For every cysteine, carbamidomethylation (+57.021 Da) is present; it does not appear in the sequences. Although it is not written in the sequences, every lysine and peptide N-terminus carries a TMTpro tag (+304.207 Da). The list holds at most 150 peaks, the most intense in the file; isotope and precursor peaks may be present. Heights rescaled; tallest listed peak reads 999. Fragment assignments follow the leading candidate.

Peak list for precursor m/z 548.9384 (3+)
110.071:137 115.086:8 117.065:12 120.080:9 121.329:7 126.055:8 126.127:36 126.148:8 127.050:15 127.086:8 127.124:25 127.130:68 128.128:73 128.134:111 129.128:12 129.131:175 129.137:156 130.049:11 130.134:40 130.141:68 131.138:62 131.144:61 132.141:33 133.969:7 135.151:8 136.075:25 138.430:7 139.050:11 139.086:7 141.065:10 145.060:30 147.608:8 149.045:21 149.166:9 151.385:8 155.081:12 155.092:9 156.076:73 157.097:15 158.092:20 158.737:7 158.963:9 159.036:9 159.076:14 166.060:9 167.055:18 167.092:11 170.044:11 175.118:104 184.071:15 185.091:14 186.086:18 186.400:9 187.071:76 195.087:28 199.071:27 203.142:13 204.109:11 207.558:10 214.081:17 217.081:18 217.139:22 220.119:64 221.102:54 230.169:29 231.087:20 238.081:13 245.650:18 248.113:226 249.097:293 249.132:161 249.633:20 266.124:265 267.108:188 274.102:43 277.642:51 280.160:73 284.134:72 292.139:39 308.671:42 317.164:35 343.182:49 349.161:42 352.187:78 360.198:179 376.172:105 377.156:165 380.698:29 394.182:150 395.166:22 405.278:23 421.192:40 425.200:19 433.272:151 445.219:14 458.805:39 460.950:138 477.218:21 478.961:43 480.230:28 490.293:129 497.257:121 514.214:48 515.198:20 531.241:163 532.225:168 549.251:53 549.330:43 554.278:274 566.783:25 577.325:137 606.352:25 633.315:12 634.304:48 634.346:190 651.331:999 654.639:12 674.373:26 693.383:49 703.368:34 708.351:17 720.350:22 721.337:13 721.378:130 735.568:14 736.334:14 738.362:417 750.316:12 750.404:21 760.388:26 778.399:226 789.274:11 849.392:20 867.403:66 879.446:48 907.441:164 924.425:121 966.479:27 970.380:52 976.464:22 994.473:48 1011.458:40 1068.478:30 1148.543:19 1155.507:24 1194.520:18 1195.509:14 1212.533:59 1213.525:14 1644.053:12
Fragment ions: 175.118 y1, 360.198 y3, 497.257 y4, 249.132 y4(2+), 554.278 y5, 277.642 y5(2+), 651.331 y6, 738.362 y7, 867.403 y8, 924.425 y9, 1011.458 y10, 1068.478 y11, 1155.507 y12, 1212.533 y13, 433.272 b1, 490.293 b2, 577.325 b3, 634.346 b4, 721.378 b5, 778.399 b6, 907.441 b7, 994.473 b8, 1148.543 b10, 158.092 y1-NH3, 480.230 y4-NH3, 634.304 y6-NH3, 720.350 y7-H2O, 721.337 y7-NH3, 849.392 y8-H2O, 425.200 y8-H2O(2+), 1194.520 y13-H2O, 1195.509 y13-NH3, 703.368 b5-H2O, 760.388 b6-H2O, 976.464 b8-H2O, 405.278 a1, 606.352 a4, 693.383 a5, 750.404 a6, 879.446 a7, 966.479 a8, 117.065 internal GS-CO, 127.050 internal GS-H2O, 127.086 internal PG-CO, 145.060 internal GS, 155.081 internal PG, 157.097 internal SP-CO, 159.076 internal GQ[Deamidated]-CO, 167.092 internal GH-CO, 185.091 internal SP, 186.086 internal GQ, 187.071 internal GQ[Deamidated], 195.087 internal GH, 199.071 internal Q[Deamidated]S-H2O, 217.081 internal Q[Deamidated]S, 274.102 internal SGQ[Deamidated], 292.139 internal PGH, 349.161 internal PGHG, 477.218 internal PGHGQ, 110.071 Imm-H, 126.127 tag reporter, 127.124 tag reporter, 127.130 tag reporter, 128.128 tag reporter, 128.134 tag reporter, 129.128 tag reporter, 129.131 tag reporter, 129.137 tag reporter, 130.134 tag reporter, 130.141 tag reporter, 131.138 tag reporter, 131.144 tag reporter, 132.141 tag reporter, 135.151 tag reporter, 249.633 y4(2+) 13C
Leading candidate: QGSGSGQ[Deamidated]SPGHGQR
Confidence in the match: 99%
Alternative assignments: none found
Modifications: deamidation on Q7
Molecular formula: C59[13C]7H106N22[15N]2O25
Theoretical neutral mass: 1643.7936 Da
Share of listed intensity explained: 63%
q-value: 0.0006
Protein match: Hornerin (HRNR, Q86YZ3)
Taxon: Homo sapiens
Neutral mass: 1643.793 Da
Stretches of unproven order: G12-Q13

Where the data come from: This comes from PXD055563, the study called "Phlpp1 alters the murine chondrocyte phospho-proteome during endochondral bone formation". The sample material stems from Mus musculus. Sample details: material: chondrocytes; extract: total protein (unenriched); fraction: 11. The peptides result from digestion with trypsin. Measurements were performed with Orbitrap Fusion Lumos as the instrument.